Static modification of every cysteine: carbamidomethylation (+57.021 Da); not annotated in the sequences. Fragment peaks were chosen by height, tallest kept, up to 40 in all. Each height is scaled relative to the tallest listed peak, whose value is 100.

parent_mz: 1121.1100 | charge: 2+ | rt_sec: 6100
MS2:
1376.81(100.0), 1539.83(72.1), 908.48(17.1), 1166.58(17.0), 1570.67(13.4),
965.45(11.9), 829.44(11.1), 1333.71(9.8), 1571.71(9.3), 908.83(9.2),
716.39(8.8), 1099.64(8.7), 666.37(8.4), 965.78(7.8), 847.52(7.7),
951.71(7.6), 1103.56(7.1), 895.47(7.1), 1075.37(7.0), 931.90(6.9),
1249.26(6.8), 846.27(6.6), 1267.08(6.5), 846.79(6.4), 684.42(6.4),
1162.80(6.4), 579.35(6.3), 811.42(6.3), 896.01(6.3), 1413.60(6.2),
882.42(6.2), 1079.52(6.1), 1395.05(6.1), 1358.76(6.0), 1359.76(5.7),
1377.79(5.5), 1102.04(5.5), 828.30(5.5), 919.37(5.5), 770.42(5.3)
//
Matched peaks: y8 = 811.42; y9 +P = 908.48; y10 +G = 965.45; y11 +N = 1079.52; y12 +S = 1166.58; y14 +PI = 1376.81; y15 +Y = 1539.83; y15++ = 770.42; b11 = 1162.80; b13 +NG = 1333.71; y14-H2O = 1358.76; b7-H2O = 684.42; b8-H2O = 847.52; b14-NH3 = 1413.60; y14 isotope = 1377.79
Best candidate: SVTISTIYPISNGPPGLQAAVR - 90%
Mods: none | Formula: C100H165N27O31 | Calculated mass: 2240.2165 Da | Precursor error: -4.9 ppm | Intensity explained: 60% | Bonds covered: 7 of 21 | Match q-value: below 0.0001 | Protein: glutamate synthase (ferredoxin) (AB1Y20_015122, A0AB34JWX6) | Location: 627-648 | Species: Prymnesium parvum | Measured neutral mass: 2240.205 Da

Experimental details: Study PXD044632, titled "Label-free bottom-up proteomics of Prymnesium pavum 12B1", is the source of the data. Sample source (organism): Prymnesium parvum. Experimental condition: strain: 12B1; material: lyophilized cell pellet; extract: tryptic peptides (urea/SDS lysate). Digestion was done with trypsin. These are CID spectra acquired on Orbitrap Fusion. The fragment scans are low resolution (about ±0.5 m/z).